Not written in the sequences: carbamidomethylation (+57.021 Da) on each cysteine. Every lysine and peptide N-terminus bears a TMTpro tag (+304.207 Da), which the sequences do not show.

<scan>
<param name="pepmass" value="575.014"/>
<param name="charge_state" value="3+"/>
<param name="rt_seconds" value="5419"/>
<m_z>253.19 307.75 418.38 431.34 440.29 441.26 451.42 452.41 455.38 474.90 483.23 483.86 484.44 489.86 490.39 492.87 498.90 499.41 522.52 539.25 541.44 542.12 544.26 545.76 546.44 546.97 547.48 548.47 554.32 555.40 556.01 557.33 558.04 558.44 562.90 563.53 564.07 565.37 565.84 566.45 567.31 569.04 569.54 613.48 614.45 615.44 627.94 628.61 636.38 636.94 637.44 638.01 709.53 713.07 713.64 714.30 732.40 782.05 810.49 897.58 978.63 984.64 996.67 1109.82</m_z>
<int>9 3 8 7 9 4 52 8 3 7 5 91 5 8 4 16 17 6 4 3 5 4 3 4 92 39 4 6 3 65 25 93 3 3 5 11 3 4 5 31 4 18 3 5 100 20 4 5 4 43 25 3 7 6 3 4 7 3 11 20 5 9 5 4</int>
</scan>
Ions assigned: {"b1": 418.38, "y1": 451.42, "y1 iso1": 452.41, "b5^2": 455.38, "b6-H2O^2": 489.86, "b6^2": 498.90, "y6^2": 546.44, "b7^2": 555.40, "parent-H2O^3": 569.04, "y2": 614.45, "y2 iso1": 615.44, "b8^2": 636.94, "y3-H2O": 709.53, "b6-H2O": 978.63, "b6": 996.67, "b7": 1109.82}
Putative peptide: LLTYNSLYK
Probability: 0.95
Elemental formula: C69[13C]14H133N13[15N]4O21 | From protein: Helicase MOV-10 (MOV10, Q9HCE1) | Protein positions: 706-714 | Protein's organism: Homo sapiens | Order taken from the database: L2-T3, Y4-N5

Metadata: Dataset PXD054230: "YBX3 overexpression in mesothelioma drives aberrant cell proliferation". The sample analysed here came from Homo sapiens. Proteins were proteolysed with trypsin. Measured on Orbitrap Fusion Lumos (CID). Fragments were measured at unit resolution, so match them within 0.5 m/z.